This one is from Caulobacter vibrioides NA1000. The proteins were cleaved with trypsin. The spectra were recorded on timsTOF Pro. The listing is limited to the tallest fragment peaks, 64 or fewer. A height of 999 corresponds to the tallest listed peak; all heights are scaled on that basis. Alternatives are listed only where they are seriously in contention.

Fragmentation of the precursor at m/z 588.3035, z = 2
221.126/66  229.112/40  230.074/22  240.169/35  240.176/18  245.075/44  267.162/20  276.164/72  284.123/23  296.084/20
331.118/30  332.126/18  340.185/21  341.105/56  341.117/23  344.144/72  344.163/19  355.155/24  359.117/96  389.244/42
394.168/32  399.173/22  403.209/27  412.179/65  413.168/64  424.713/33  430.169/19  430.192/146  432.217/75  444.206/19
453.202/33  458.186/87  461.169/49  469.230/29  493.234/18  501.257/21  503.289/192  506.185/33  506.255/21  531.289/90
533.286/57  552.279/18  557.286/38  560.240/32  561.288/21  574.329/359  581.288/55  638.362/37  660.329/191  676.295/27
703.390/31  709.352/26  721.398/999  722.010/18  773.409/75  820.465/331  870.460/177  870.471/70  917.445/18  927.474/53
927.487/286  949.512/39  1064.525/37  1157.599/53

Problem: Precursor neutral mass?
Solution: The value is 1174.592 Da, the product of (m/z − 1.00728) and 2.

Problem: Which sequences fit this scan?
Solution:
- TFGPIEVAADR: near certain

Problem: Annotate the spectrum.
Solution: 221.126 [a2], 344.163 [y3-NH3], 432.217 [y4], 531.289 [y5], 660.329 [y6], 773.409 [y7], 870.471 [y8], 927.487 [y9]

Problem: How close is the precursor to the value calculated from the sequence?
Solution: The error is -4.9 ppm, given a calculated m/z of 588.3064.

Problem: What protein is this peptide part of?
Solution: Fumarate hydratase class II (fumC, Q9A6I5), residues 10 to 20.